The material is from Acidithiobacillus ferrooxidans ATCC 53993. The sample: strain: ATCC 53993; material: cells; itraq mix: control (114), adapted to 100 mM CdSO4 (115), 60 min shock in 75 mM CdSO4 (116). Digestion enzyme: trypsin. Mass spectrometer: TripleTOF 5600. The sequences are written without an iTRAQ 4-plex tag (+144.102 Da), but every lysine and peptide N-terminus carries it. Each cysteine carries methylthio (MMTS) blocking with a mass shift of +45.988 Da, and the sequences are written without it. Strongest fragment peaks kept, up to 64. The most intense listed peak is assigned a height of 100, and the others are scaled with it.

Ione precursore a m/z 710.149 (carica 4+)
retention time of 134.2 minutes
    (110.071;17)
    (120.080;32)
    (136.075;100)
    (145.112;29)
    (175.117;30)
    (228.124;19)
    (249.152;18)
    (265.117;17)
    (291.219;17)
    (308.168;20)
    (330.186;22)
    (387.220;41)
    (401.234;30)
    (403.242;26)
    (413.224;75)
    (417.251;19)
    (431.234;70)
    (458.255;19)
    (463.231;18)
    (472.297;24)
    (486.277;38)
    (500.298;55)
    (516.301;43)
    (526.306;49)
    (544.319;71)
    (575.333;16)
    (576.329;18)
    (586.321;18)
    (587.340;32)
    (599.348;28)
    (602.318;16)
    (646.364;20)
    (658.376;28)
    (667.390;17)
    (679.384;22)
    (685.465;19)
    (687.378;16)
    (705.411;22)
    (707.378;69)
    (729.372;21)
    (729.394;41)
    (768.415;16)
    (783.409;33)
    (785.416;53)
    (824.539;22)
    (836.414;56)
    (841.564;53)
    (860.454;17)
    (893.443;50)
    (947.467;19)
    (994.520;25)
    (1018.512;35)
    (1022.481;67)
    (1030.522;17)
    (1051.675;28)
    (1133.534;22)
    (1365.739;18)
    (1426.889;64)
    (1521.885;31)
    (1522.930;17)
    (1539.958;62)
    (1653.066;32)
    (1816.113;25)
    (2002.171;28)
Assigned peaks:
m/z 175.117: y1 +R
m/z 841.564: y6
m/z 1426.889: y12
m/z 1539.958: y13 +L
m/z 1653.066: y14 +L
m/z 1816.113: y15 +Y
m/z 2002.171: y17 +GE
m/z 330.186: b2 +AN
m/z 431.234: b3 +T
m/z 544.319: b4 +L
m/z 707.378: b5 +Y
m/z 836.414: b6 +E
m/z 893.443: b7 +G
m/z 1022.481: b8 +E
m/z 824.539: y6-NH3
m/z 1051.675: y8-NH3
m/z 1522.930: y13-NH3
m/z 413.224: b3-H2O
m/z 526.306: b4-H2O
m/z 403.242: a3
m/z 679.384: a5
m/z 136.075: immonium Y
Call: ANTLYEGEYLLGTSIARPLIAKR
P(correct): 99%
Chemical formula: C123[13C]6H213N33[15N]2O36 | Calculated monoisotopic mass: 2836.6054 Da | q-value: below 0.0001 | Source protein: Argininosuccinate synthase (argG, A0A2W1KJF1) | Neutral mass: 2836.567 Da | Order not fixed by the main ion series: A1-N2, G12-R17, P18-K22